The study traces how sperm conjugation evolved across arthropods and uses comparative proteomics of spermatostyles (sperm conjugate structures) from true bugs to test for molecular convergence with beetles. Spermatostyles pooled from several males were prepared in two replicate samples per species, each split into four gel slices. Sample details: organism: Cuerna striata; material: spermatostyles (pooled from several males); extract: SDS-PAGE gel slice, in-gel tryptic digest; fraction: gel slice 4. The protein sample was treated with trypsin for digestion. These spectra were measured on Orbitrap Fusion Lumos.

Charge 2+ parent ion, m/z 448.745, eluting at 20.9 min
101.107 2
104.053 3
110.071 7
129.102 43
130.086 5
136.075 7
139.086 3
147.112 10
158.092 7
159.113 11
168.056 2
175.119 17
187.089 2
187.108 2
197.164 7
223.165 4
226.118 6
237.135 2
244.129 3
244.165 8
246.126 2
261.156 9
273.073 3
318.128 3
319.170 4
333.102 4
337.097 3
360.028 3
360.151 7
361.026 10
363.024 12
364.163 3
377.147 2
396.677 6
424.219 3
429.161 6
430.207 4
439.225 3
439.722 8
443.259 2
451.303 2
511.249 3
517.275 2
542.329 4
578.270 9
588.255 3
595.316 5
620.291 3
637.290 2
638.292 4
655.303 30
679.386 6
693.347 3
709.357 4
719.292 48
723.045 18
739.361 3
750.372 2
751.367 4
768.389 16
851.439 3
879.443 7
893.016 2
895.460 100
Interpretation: KIGSSYNK (99%)
Calculated mass: 895.4763 Da
Matched intensity: 27%
Backbone bonds with an ion: 6 of 7
Protein: NADP-dependent oxidoreductase domain-containing protein (g.36223, A0A1B6FRX0)
Residues the ladder does not order: G3-S4
What each peak is: y1 +K (147.112), y2 +N (261.156), y3 +Y (424.219), y4 +S (511.249), y6 +GS (655.303), y7 +I (768.389), b5^2 (237.135), b7 +YN (750.372), y1-18 (129.102), y1-17 (130.086), y2-17 (244.129), y6-18 (637.290), y7-17 (751.367), a1 (101.107), Imm-Y (136.075)